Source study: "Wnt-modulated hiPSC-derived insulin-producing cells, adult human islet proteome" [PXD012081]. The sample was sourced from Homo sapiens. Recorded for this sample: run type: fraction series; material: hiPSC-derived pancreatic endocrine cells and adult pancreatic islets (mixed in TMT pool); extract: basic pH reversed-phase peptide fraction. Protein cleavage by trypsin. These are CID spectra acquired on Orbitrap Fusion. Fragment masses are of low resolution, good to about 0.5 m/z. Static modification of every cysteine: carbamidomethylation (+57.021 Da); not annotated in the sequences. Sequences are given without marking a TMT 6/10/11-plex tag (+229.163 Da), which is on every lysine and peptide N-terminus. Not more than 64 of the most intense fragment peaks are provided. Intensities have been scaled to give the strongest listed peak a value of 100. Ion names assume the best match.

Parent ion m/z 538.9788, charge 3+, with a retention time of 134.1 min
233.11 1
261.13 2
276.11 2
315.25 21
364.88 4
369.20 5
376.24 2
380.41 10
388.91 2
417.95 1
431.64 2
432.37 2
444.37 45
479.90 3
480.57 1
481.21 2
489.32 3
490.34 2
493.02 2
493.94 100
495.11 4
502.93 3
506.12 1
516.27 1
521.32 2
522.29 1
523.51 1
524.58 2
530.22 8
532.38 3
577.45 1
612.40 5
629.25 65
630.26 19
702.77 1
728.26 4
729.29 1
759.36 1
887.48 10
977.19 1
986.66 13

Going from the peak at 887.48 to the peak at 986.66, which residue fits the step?
The gap amounts to 99.18; the matching residue is valine (V) at residue mass 99.07.

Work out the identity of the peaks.
369.20 -> y3 +PPR, 532.38 -> y4 +Y, 629.25 -> y5 +P, 315.25 -> y5++, 728.26 -> y6 +V, 364.88 -> y6++, 612.40 -> b4, 380.41 -> b5++ +F, 887.48 -> b6 +Q, 986.66 -> b7 +V, 493.94 -> b7++, 444.37 -> b2 or b6++, 630.26 -> y5 isotope, 729.29 -> y6 isotope

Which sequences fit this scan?
* TLPAFQVPYPPR (high)

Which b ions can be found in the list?
b4, b5, b6 and b7.

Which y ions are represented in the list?
y3, y4, y5 and y6.